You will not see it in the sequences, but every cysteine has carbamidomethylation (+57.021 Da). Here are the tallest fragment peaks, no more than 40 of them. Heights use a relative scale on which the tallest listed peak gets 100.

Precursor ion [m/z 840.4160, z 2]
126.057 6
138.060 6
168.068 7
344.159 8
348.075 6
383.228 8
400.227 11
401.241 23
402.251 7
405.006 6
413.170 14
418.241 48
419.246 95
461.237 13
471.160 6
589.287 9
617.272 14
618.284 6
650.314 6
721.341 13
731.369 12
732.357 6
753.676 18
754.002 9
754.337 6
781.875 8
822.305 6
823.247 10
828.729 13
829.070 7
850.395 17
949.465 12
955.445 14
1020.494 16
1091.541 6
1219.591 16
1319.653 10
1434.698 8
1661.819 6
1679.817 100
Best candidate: KSTDFAAEVAAQTGGQV
Estimated confidence: 99%
Mods: none
Chemical formula: C71H114N20O27
Theoretical neutral mass: 1678.8162 Da
Precursor error: +0.7 ppm
Intensity explained: 40%
Bond coverage: 9 of 16
Residues the ladder does not order: K1-A6, T13-G15
Marked peaks: 1679.817: prec; 850.395: b8; 1020.494: b10; 1219.591: b12; 721.341: b7; 461.237: y5; 949.465: b9; 731.369: y8; 589.287: y6; 344.159: internal-QTGG; 781.875: b16^2; 1434.698: b15; 1091.541: b11; 650.314: b6

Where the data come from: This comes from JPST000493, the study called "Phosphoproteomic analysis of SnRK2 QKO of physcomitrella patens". Sample conditions: organism: Physcomitrella patens. Proteolytic enzyme: trypsin. Data acquired on TripleTOF 5600.